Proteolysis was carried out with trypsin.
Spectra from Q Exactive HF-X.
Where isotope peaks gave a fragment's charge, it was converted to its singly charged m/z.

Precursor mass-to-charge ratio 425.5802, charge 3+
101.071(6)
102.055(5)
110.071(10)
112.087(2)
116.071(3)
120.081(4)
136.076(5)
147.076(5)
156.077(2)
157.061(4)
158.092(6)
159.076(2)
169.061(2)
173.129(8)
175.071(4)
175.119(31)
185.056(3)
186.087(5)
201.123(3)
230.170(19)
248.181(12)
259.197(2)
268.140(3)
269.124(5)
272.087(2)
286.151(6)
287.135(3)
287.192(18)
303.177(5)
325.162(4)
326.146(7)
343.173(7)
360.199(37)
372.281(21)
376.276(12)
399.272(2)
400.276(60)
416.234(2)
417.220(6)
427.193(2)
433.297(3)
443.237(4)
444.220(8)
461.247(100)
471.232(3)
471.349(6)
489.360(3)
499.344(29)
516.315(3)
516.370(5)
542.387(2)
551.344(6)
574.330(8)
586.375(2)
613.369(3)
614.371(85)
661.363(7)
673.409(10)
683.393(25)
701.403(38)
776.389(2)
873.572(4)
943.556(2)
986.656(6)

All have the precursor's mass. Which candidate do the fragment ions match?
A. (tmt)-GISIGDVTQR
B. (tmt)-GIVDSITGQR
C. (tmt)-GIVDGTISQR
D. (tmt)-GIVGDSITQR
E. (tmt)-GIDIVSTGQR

B, namely (tmt)-GIVDSITGQR. Per candidate, the matched b and y ions number 4 for A, 12 for B, 8 for C, 6 for D and 6 for E.

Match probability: 99%
Ion assignments:
ion	m/z
y1	175.12
y2	303.18
y3	360.20
y4	461.25
y5	574.33
y6	661.36
y7	776.39
b1	287.19
b2	400.28
b3	499.34
b4	614.37
b5	701.40
y1-NH3	158.09
y2-NH3	286.15
y3-NH3	343.17
y4-H2O	443.24
y4-NH3	444.22
b5-H2O	683.39
a1	259.20
a2	372.28
a3	471.35
a4	586.38
a5	673.41
internal TG	159.08
internal SI-CO	173.13
internal GQ	186.09
internal SI	201.12
internal TGQ-H2O	269.12
internal TGQ	287.14
imm Q	101.07
imm R-NH3	112.09
cleaved tag	230.17